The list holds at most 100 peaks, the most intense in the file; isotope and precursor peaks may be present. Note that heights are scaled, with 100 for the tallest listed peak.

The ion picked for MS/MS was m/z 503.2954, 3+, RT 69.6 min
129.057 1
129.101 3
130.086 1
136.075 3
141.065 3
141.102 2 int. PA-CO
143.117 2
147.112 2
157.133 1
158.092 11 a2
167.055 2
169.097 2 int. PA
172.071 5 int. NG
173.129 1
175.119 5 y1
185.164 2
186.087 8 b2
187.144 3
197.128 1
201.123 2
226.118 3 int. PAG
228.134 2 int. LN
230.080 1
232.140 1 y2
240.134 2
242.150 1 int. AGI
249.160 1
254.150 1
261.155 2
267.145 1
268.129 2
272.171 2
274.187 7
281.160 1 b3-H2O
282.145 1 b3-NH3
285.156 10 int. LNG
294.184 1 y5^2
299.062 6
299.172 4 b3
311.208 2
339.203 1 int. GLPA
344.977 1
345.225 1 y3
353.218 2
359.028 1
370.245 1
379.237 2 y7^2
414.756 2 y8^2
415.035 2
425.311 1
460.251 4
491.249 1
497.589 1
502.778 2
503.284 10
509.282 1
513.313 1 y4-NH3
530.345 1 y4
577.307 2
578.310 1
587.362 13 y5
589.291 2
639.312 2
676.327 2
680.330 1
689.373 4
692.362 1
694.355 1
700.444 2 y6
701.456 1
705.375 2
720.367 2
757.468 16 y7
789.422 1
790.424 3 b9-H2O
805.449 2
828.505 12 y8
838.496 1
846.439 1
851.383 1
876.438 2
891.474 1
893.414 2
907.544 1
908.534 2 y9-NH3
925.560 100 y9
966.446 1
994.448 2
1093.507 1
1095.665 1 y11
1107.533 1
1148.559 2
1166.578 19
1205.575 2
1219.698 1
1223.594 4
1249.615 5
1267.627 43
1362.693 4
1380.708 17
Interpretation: NALNGLPAGIGK(+57.02)LGR [0.75] / anything else [0.25]
Measured neutral mass: 1506.864 Da

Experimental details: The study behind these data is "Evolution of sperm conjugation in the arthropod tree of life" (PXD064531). Recorded for this sample: organism: Cuerna striata; material: spermatostyles (pooled from several males); extract: SDS-PAGE gel slice, in-gel tryptic digest; fraction: gel slice 3. The digest was prepared with trypsin. The mass spectrometer used for acquisition was Orbitrap Fusion Lumos.